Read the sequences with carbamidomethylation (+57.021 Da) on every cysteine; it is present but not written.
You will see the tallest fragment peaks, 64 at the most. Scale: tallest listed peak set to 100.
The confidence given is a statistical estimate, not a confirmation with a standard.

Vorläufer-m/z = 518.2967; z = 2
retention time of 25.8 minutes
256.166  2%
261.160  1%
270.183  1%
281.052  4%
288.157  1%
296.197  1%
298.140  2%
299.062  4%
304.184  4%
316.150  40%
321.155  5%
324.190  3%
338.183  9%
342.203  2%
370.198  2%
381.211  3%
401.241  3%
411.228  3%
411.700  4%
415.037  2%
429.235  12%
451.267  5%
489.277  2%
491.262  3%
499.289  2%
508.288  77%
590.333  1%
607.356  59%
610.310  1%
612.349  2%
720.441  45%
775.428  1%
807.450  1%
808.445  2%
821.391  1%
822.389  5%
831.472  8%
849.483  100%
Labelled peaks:
m/z 338.183: y2
m/z 451.267: y3
m/z 508.288: y4
m/z 607.356: y5
m/z 304.184: y5++
m/z 720.441: y6
m/z 849.483: y7
m/z 316.150: b3
m/z 429.235: b4
m/z 321.155: y2-NH3
m/z 491.262: y4-NH3
m/z 590.333: y5-NH3
m/z 831.472: y7-H2O
m/z 298.140: b3-H2O
m/z 411.228: b4-H2O
m/z 288.157: a3
m/z 401.241: a4
m/z 270.183: internal LVG
m/z 324.190: internal VEL-H2O
m/z 342.203: internal VEL
First choice: SVELVGLYR
Posterior probability: 99%
Modified residues: none; Precursor mass error: +2.7 ppm; Backbone bonds with an ion: 6 of 8; From protein: Long-chain-fatty-acid CoA ligase (MXAN_1528, Q1DC43); Taxon: Myxococcus xanthus; Order taken from the database: S1-V2, Y8-R9

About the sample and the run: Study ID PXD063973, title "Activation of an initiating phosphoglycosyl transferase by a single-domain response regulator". Organism: Myxococcus xanthus DK 1622. Experimental condition: strain: DK1622 background; material: cells. Peptides were produced with trypsin as the protease. The mass spectrometer used was Orbitrap Exploris 480, with HCD as the fragmentation method.